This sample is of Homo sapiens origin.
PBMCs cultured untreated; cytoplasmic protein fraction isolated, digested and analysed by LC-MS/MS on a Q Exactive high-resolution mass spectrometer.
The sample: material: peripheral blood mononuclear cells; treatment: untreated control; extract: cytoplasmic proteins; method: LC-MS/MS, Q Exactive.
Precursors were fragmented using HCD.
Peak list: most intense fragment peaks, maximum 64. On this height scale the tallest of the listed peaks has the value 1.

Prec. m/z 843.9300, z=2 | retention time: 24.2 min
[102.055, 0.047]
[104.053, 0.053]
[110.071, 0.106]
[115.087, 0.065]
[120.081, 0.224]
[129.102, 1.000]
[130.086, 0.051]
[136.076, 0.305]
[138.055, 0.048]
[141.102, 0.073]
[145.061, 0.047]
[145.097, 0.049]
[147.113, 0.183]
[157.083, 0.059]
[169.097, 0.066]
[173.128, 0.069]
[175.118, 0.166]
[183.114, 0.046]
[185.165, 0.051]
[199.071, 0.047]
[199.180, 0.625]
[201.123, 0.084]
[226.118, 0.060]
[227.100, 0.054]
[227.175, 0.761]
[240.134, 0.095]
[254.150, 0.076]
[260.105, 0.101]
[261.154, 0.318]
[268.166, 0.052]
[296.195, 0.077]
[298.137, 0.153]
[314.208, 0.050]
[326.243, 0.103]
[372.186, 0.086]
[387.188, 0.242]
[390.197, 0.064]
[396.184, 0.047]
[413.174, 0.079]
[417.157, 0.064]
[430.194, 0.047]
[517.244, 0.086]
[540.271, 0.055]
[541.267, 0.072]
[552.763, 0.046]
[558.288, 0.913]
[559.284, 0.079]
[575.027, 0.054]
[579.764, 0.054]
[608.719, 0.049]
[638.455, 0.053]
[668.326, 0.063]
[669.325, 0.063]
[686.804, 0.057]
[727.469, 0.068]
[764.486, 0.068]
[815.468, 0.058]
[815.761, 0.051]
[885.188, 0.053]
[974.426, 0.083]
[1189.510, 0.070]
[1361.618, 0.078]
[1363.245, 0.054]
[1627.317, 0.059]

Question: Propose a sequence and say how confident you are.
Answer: LLVTASQC[Carbamidomethyl]QQPAENK [0.99]

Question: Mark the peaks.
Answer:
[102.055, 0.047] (E immonium)
[104.053, 0.053] (?)
[110.071, 0.106] (?)
[115.087, 0.065] (?)
[120.081, 0.224] (?)
[129.102, 1.000] (y1-H2O)
[130.086, 0.051] (y1-NH3)
[136.076, 0.305] (?)
[138.055, 0.048] (?)
[141.102, 0.073] (int. PA-CO)
[145.061, 0.047] (?)
[145.097, 0.049] (?)
[147.113, 0.183] (y1)
[157.083, 0.059] (?)
[169.097, 0.066] (int. PA)
[173.128, 0.069] (int. VT-CO)
[175.118, 0.166] (?)
[183.114, 0.046] (int. VT-H2O)
[185.165, 0.051] (?)
[199.071, 0.047] (?)
[199.180, 0.625] (a2)
[201.123, 0.084] (int. VT)
[226.118, 0.060] (int. QP)
[227.100, 0.054] (?)
[227.175, 0.761] (b2)
[240.134, 0.095] (?)
[254.150, 0.076] (?)
[260.105, 0.101] (?)
[261.154, 0.318] (y2)
[268.166, 0.052] (?)
[296.195, 0.077] (int. LVT-H2O)
[298.137, 0.153] (int. PAE)
[314.208, 0.050] (int. LVT)
[326.243, 0.103] (b3)
[372.186, 0.086] (y3-H2O)
[387.188, 0.242] (?)
[390.197, 0.064] (y3)
[396.184, 0.047] (?)
[413.174, 0.079] (?)
[417.157, 0.064] (int. QC[Carbamidomethyl]Q)
[430.194, 0.047] (?)
[517.244, 0.086] (?)
[540.271, 0.055] (y5-H2O)
[541.267, 0.072] (y5-NH3)
[552.763, 0.046] (?)
[558.288, 0.913] (y5)
[559.284, 0.079] (?)
[575.027, 0.054] (?)
[579.764, 0.054] (?)
[608.719, 0.049] (?)
[638.455, 0.053] (?)
[668.326, 0.063] (y6-H2O)
[669.325, 0.063] (y6-NH3)
[686.804, 0.057] (?)
[727.469, 0.068] (?)
[764.486, 0.068] (?)
[815.468, 0.058] (?)
[815.761, 0.051] (?)
[885.188, 0.053] (?)
[974.426, 0.083] (y8)
[1189.510, 0.070] (y10)
[1361.618, 0.078] (y12)
[1363.245, 0.054] (?)
[1627.317, 0.059] (?)

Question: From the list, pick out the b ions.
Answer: b2 and b3.

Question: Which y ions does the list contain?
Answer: y1, y2, y3, y5, y8, y10 and y12.